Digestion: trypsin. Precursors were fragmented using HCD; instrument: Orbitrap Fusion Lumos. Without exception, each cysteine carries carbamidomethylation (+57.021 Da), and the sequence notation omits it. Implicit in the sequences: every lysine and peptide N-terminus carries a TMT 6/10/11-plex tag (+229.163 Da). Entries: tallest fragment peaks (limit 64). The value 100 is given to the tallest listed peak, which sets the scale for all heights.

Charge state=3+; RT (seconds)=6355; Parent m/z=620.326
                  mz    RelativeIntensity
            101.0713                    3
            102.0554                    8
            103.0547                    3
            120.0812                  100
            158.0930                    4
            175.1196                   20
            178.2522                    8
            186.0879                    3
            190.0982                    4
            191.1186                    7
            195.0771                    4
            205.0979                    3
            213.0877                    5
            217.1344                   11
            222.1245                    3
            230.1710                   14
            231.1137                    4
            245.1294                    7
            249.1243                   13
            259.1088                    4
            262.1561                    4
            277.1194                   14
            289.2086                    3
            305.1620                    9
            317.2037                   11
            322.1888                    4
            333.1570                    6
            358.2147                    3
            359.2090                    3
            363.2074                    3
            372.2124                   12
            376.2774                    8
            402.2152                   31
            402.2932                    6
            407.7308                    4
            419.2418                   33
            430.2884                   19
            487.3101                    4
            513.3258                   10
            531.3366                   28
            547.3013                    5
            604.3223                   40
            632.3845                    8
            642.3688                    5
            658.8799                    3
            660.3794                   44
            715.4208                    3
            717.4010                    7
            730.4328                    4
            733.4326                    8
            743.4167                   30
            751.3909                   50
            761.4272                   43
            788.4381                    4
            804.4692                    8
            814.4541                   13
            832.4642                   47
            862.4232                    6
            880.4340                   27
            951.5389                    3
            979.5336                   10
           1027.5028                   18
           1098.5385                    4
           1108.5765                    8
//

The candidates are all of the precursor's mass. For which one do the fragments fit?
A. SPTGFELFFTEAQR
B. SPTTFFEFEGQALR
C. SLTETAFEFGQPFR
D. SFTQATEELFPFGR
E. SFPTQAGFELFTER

SLTETAFEFGQPFR, option C.

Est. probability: 99%
Marked peaks: {"y1+": 175.1196, "y2+": 322.1888, "y3+": 419.2418, "y4+": 547.3013, "y5+": 604.3223, "y6+": 751.3909, "y7+": 880.4340, "y8+": 1027.5028, "y9+": 1098.5385, "b1+": 317.2037, "b2+": 430.2884, "b3+": 531.3366, "b4+": 660.3794, "b5+": 761.4272, "b6+": 832.4642, "b7+": 979.5336, "b8+": 1108.5765, "y1-NH3+": 158.0930, "y2-NH3+": 305.1620, "y3-NH3+": 402.2152, "y7-H2O+": 862.4232, "b3-H2O+": 513.3258, "b4-H2O+": 642.3688, "b5-H2O+": 743.4167, "b6-H2O+": 814.4541, "a1+": 289.2086, "a2+": 402.2932, "a4+": 632.3845, "a5+": 733.4326, "a6+": 804.4692, "a7+": 951.5389, "int(GQ)": 186.0879, "int(FG)": 205.0979, "int(PF-CO)": 217.1344, "int(PF)": 245.1294, "int(FE-CO)": 249.1243, "int(FE-H2O)": 259.1088, "int(FE)": 277.1194, "int(FGQ)": 333.1570, "immonium Q": 101.0713, "immonium E": 102.0554, "immonium F": 120.0812, "cleaved tag": 230.1710}